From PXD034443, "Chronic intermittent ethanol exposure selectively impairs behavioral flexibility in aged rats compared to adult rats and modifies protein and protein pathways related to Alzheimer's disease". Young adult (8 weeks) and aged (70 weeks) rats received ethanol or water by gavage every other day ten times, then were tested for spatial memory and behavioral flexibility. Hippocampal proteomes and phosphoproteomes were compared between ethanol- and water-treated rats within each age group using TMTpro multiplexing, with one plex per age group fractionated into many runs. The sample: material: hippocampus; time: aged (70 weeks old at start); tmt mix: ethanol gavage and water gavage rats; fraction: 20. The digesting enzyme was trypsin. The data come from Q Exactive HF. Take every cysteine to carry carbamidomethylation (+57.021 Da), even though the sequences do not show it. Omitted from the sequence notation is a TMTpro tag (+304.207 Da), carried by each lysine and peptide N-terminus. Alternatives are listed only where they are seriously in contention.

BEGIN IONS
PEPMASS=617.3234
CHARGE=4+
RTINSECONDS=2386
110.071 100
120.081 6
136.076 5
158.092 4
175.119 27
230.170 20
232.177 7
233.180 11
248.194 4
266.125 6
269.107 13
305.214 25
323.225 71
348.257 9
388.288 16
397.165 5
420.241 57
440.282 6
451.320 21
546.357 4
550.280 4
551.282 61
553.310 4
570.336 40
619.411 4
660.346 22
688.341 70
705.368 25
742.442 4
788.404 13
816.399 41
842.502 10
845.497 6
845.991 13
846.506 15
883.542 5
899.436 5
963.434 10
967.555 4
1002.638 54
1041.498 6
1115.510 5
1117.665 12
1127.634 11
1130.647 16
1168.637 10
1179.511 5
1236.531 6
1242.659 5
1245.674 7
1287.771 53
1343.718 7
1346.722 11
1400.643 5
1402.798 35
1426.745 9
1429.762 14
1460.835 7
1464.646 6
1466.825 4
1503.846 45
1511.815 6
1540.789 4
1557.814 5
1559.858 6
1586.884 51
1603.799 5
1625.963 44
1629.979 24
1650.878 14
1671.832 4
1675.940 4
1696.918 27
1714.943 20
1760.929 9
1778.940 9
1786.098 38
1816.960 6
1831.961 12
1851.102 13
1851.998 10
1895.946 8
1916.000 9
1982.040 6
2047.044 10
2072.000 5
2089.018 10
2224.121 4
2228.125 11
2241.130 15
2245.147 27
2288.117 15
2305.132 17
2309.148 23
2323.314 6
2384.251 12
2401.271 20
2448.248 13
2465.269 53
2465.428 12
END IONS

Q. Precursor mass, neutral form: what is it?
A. Take the m/z, subtract 1.00728, multiply what remains by 4, and you get 2465.264 Da.

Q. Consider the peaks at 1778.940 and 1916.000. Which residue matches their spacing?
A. The two peaks differ by 137.060; this matches histidine (H), residue mass 137.059.

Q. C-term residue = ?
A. Arginine, R.

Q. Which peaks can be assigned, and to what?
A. 175.119 = y1 +R, 570.336 = y5, 1002.638 = y6 +K, 1117.665 = y7 +D, 1287.771 = y9 +GL, 1402.798 = y10 +D, 1503.846 = y11 +T, 1650.878 = y12 +M(+15.99), 1778.940 = y13 +Q, 1916.000 = y14 +H, 2047.044 = y15 +M, 420.241 = b1 +N(+0.98), 551.282 = b2 +M, 688.341 = b3 +H, 816.399 = b4 +Q, 963.434 = b5 +M(+15.99), 1179.511 = b7 +TD, 1236.531 = b8 +G, 1464.646 = b10 +LD, 158.092 = y1-NH3, 553.310 = y5-NH3, 1586.884 = y12-CH4SO, 1714.943 = y13-CH4SO, 1760.929 = y13-H2O, 1851.998 = y14-CH4SO, 899.436 = b5-CH4SO, 1115.510 = b7-CH4SO, 1400.643 = b10-CH4SO, 660.346 = a3, 788.404 = a4, 266.125 = HQ internal, 269.107 = MH internal, 397.165 = MHQ internal, 110.071 = imm. H, 305.214 = tag ion

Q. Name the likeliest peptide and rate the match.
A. N(+0.98)MHQM(+15.99)TDGLDKPGQIR - confident